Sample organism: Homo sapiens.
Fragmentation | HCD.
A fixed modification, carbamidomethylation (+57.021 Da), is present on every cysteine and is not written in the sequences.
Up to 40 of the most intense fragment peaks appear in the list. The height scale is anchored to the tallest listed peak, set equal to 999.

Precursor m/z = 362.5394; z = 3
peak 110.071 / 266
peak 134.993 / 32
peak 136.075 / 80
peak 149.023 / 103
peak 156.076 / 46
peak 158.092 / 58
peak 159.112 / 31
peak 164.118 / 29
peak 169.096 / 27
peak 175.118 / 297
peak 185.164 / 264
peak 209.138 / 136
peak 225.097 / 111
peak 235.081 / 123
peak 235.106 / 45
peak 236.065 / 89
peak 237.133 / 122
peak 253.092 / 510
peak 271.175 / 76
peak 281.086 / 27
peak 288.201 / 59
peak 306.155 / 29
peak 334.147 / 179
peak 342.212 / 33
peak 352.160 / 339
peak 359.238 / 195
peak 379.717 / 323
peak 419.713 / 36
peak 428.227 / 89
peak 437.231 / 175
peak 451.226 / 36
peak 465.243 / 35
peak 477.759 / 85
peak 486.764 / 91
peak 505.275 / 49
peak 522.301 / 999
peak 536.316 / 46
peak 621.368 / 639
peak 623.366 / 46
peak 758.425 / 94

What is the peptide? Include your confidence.
LVDHVYAIR
Match probability: 0.99
Alternative assignments: none

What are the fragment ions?
110.071 is imm(H) | 136.075 is imm(Y) | 158.092 is y(1)-NH3 | 175.118 is y(1) | 185.164 is a(2) | 209.138 is internal HV-CO | 225.097 is internal DH-CO | 235.106 is internal YA | 237.133 is internal HV | 253.092 is internal DH | 271.175 is y(2)-NH3 | 288.201 is y(2) | 342.212 is y(3)-NH3 | 352.160 is internal VDH | 359.238 is y(3) | 379.717 is y(6)++ | 428.227 is y(7)-H2O++ | 437.231 is y(7)++ | 451.226 is internal VDHV | 465.243 is b(4) | 477.759 is y(8)-H2O++ | 486.764 is y(8)++ | 505.275 is y(4)-NH3 | 522.301 is y(4) | 621.368 is y(5) | 758.425 is y(6)

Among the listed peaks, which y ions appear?
y1, y2, y3, y4, y5, y6, y7 and y8.

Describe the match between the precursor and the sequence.
Error -6.0 ppm vs. calculated m/z 362.5416.

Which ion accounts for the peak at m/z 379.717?
For m/z 379.717, the assignment is y(6)++: the last 6 residues (HVYAIR), charge 2+.

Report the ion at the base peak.
What appears at m/z 522.301 is y(4), namely the last 4 residues (YAIR), charge 1+.